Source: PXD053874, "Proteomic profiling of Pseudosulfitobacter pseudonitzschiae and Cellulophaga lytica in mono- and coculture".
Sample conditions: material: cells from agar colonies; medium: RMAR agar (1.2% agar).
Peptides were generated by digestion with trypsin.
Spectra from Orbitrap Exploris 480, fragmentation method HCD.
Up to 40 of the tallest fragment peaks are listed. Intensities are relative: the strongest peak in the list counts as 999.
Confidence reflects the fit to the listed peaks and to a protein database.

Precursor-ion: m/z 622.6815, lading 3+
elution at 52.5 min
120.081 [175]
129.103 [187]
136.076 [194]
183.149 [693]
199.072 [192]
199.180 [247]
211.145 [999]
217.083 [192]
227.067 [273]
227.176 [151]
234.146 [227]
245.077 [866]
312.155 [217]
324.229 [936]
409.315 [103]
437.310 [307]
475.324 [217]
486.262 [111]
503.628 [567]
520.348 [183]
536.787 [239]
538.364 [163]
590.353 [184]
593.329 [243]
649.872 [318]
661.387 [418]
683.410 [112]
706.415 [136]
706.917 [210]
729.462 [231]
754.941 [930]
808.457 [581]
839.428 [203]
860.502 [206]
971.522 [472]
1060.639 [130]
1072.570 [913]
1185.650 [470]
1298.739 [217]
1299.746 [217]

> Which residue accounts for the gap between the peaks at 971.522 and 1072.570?
Here the gap is 101.048, a match for threonine (T) with its residue mass of 101.048.

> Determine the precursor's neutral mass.
Using (m/z − 1.00728) × 3, the mass is 1865.023 Da.

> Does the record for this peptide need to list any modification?
The answer is no.

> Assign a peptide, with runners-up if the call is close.
EDIPLLITYFADKISK (very strong, 99%)

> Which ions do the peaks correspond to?
y2 at 234.146 | y4 at 475.324 | y5 at 590.353 | y6 at 661.387 | y7 at 808.457 | y8 at 971.522 | y8^2 at 486.262 | y9 at 1072.570 | y9^2 at 536.787 | y10 at 1185.650 | y10^2 at 593.329 | y11 at 1298.739 | y11^2 at 649.872 | y12^2 at 706.415 | y13^2 at 754.941 | y13^3 at 503.628 | b2 at 245.077 | y1-H2O at 129.103 | b2-H2O at 227.067 | a2 at 217.083 | int(IP-CO) at 183.149 | int(LL-CO) at 199.180 | int(IP) at 211.145 | int(LL) at 227.176 | int(IPL) at 324.229 | int(IPLL) at 437.310 | int(PLLIT) at 538.364 | F immonium at 120.081 | Y immonium at 136.076 | y12^2 isotope at 706.917 | y11 isotope at 1299.746